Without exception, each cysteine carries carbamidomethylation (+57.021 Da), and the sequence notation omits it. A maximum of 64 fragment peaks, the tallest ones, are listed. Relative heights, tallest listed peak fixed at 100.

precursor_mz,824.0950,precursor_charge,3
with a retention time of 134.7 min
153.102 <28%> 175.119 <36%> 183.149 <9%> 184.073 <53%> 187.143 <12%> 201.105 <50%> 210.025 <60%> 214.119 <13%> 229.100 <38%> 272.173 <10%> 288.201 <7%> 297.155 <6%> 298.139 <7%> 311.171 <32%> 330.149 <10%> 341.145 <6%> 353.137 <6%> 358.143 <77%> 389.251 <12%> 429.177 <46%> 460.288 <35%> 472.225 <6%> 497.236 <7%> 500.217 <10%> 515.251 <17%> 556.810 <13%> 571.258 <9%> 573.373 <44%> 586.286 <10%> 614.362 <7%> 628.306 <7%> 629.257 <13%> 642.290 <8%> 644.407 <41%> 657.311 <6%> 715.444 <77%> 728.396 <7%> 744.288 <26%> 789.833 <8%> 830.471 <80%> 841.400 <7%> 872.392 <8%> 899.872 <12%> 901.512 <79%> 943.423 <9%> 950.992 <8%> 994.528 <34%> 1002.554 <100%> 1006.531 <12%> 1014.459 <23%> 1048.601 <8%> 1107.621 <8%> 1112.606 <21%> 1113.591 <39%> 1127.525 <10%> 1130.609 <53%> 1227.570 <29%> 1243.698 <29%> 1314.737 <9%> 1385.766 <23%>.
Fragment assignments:
y1 175.12
int(PM-CO) 201.11
b2 214.12
int(PM) 229.10
y2 288.20
b3 311.17
int(PME) 358.14
y3 389.25
int(PMEA) 429.18
y4 460.29
int(PMEAA) 500.22
y11-H2O²⁺ 556.81
b5 571.26
y5 573.37
int(PMEAAE) 629.26
b6 642.29
y6 644.41
y7 715.44
y8 830.47
y9 901.51
y10 1002.55
y11-H2O 1112.61
y11-NH3 1113.59
y11 1130.61
b12 1227.57
y12 1243.70
y13 1314.74
y14 1385.77
Peptide: [Carbamyl]-GLPMEAAEDKAAIQTADAALATLR
Reliability: good, 90%
Alternative assignments: none close
Monoisotopic mass: 2469.2533 Da; Error: +4.0 ppm; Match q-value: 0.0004; Source protein: Apolipoprotein B-100 (LOC106571178, A0A1S3M854); Organism: Salmo salar; Precursor neutral mass: 2469.263 Da

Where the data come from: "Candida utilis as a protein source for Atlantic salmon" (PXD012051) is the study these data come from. organism=Salmo salar. The sample: material: blood plasma. Proteins were proteolysed with trypsin. Which instrument? Q Exactive.